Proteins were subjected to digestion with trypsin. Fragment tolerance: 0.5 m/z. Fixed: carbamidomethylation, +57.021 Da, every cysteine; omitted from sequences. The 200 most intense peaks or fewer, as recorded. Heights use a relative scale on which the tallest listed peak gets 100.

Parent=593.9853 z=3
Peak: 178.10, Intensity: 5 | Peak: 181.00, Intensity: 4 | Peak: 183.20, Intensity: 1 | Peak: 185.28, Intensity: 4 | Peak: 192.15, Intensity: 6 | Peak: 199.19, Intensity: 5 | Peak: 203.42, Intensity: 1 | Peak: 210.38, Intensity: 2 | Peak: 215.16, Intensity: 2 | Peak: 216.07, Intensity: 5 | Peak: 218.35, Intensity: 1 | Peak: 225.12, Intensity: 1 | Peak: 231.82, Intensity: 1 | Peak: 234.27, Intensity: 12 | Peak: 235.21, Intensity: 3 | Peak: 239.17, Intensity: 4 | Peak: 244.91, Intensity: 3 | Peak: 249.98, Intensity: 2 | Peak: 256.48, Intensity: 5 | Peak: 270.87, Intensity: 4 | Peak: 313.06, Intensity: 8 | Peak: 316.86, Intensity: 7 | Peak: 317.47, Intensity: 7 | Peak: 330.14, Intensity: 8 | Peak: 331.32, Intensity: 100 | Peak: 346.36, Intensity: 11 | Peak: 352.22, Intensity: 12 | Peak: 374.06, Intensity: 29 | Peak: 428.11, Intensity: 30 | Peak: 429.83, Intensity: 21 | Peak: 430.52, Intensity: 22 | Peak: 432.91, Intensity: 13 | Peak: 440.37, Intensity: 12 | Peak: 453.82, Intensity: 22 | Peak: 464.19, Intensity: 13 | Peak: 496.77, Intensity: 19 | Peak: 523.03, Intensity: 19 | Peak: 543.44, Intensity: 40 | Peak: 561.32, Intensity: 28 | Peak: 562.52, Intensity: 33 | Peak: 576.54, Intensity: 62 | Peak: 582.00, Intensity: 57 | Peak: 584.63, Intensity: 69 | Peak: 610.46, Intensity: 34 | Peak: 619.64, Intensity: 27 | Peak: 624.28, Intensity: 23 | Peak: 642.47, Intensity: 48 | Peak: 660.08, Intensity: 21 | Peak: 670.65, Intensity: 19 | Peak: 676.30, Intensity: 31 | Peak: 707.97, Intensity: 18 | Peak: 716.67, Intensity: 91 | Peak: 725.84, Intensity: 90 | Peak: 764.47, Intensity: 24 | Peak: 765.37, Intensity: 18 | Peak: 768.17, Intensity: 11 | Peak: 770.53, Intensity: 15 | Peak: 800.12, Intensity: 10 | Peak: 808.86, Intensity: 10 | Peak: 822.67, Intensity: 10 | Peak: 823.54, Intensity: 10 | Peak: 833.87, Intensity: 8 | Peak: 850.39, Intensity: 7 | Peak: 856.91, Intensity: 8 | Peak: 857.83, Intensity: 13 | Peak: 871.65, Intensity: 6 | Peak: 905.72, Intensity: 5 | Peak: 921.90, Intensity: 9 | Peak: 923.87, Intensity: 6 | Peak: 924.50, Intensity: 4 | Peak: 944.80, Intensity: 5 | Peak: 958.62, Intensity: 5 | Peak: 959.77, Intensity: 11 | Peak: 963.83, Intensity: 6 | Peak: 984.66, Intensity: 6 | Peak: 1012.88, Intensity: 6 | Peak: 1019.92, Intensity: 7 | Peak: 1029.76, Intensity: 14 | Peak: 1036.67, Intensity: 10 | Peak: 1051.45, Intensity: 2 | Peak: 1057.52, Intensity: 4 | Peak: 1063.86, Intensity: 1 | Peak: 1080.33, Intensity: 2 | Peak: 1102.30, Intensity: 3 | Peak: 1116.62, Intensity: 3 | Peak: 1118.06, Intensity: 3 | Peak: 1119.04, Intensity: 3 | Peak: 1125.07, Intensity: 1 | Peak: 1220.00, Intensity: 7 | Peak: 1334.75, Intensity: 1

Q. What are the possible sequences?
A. {"RGDKYMATSQVLVPSK": 0.99}

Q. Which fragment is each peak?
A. y2 (234.27); y3 (331.32); y5 (543.44); y6 (642.47); y7 (770.53); y9 (958.62); y10 (1029.76); y14(3+) (523.03); b11(2+) (619.64); b12(2+) (676.30); b13(2+) (725.84); b4-NH3 (440.37); b9-H2O(2+) (496.77); b11-H2O(2+) (610.46); b13-H2O(2+) (716.67)

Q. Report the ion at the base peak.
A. mz=331.32; ion=y3; description=the last 3 residues (PSK), charge 1+

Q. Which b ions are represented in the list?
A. b11, b12 and b13.

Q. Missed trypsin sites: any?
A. 2: after R1 and K4.